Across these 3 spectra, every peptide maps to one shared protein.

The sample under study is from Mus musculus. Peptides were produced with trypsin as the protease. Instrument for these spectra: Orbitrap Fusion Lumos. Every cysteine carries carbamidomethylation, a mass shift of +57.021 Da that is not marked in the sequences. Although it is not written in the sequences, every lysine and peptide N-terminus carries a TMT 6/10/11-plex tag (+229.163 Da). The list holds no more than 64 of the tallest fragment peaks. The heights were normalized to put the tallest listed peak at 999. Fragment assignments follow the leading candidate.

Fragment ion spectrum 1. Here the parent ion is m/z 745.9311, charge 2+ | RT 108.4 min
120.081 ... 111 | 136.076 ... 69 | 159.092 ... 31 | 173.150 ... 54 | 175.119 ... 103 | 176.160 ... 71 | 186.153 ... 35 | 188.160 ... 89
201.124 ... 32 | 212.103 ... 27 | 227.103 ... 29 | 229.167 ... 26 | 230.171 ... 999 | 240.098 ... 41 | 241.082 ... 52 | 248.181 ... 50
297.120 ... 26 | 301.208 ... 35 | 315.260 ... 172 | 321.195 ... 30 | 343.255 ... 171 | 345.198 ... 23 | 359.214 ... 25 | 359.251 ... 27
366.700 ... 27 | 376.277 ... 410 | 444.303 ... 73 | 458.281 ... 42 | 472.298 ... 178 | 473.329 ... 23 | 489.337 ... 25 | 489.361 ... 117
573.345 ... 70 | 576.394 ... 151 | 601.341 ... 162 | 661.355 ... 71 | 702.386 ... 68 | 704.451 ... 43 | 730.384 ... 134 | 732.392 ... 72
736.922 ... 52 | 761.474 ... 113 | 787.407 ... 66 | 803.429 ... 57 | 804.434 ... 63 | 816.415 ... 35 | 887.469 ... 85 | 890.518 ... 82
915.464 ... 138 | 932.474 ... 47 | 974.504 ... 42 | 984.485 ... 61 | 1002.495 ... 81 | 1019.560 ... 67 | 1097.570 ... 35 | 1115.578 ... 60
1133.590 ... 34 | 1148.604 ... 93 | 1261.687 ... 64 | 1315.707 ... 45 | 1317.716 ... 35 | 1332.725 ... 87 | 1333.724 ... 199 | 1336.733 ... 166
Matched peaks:
y(1) 376.277
y(2) 489.361
y(3) 576.394
y(4) 704.451
y(5) 761.474
y(6) 890.518
y(7) 1019.560
y(8) 1148.604
b(1) 343.255
b(2) 472.298
b(3) 601.341
b(4) 730.384
b(5) 787.407
b(6) 915.464
b(7) 1002.495
b(8) 1115.578
y(1)-NH3 359.251
b(7)-H2O 984.485
b(8)-H2O 1097.570
a(1) 315.260
a(2) 444.303
a(3) 573.345
a(4) 702.386
a(6) 887.469
a(7) 974.504
precursor-H2O++ 736.922
internal-SL 201.124
cleaved tag 230.171
Suggested sequence: LEEEGQSLK
ID confidence: 99%
Competing matches: none

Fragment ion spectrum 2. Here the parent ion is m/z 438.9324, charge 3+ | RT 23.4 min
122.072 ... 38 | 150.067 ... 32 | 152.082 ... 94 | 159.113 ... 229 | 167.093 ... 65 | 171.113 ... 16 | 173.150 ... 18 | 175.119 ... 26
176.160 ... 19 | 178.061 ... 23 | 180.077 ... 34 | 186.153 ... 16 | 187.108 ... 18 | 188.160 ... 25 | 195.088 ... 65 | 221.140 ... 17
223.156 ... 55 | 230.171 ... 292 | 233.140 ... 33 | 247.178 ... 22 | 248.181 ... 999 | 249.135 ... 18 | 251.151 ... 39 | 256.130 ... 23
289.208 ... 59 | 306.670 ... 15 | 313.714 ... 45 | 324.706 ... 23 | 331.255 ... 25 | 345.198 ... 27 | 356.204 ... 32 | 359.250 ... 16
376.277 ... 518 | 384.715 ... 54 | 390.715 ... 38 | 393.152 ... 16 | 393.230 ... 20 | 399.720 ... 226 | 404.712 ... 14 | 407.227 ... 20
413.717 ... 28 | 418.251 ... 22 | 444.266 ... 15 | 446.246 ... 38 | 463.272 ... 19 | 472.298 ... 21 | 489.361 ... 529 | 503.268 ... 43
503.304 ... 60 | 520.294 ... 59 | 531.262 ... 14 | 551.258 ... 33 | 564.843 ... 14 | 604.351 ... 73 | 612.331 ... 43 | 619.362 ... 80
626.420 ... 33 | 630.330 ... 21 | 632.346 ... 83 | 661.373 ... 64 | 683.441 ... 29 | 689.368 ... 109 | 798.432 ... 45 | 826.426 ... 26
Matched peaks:
y(1) 376.277
y(2) 489.361
y(3) 626.420
y(3)++ 313.714
y(4) 683.441
b(3) 503.304
b(4) 632.346
b(5) 689.368
b(6) 826.426
b(6)++ 413.717
y(1)-NH3 359.250
b(6)-H2O++ 404.712
a(1) 289.208
a(4) 604.351
a(5) 661.373
a(6) 798.432
cleaved tag 230.171
Suggested sequence: SVSEGHLK
ID confidence: 99%
Competing matches: none

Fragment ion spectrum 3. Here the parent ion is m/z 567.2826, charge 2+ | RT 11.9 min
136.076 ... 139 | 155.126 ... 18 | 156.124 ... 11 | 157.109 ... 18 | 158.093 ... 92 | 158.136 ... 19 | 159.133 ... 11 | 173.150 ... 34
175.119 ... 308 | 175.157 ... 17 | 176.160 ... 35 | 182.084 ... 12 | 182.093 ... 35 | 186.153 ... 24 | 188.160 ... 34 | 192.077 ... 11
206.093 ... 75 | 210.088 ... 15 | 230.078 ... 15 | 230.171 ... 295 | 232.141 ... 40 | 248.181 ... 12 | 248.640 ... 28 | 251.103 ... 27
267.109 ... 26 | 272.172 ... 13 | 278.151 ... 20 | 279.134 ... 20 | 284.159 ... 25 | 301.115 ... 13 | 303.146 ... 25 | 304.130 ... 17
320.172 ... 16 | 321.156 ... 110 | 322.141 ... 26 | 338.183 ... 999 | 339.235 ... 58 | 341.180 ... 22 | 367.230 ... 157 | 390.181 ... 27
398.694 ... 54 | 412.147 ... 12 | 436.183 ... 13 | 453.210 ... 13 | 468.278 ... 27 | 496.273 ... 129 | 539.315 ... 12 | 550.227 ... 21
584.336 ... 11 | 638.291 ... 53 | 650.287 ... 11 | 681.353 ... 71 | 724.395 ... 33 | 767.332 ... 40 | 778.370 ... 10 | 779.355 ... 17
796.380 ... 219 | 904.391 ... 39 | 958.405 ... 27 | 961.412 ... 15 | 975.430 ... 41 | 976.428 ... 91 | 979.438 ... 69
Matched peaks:
y(1) 175.119
y(2) 338.183
y(3) 453.210
y(5) 638.291
y(6) 767.332
b(1) 367.230
b(2) 496.273
b(4) 681.353
b(4)++ 341.180
b(5) 796.380
b(5)++ 398.694
y(1)-H2O 157.109
y(1)-NH3 158.093
y(2)-H2O 320.172
y(2)-NH3 321.156
y(3)-NH3 436.183
y(4)-NH3 550.227
b(5)-H2O 778.370
b(5)-NH3 779.355
b(5)-NH3++ 390.181
a(1) 339.235
a(2) 468.278
a(3) 539.315
internal-ND 230.078
internal-AND 301.115
Imm-Y 136.076
cleaved tag 230.171
Suggested sequence: HEANDYR
ID confidence: 99%
Competing matches: none

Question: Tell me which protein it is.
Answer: Glial fibrillary acidic protein (Gfap, P03995).

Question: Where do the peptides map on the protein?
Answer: HEANDYR (277-283), LEEEGQSLK (328-336), SVSEGHLK (395-402).

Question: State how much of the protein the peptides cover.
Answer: The covered part amounts to 24 of 430 residues (6%).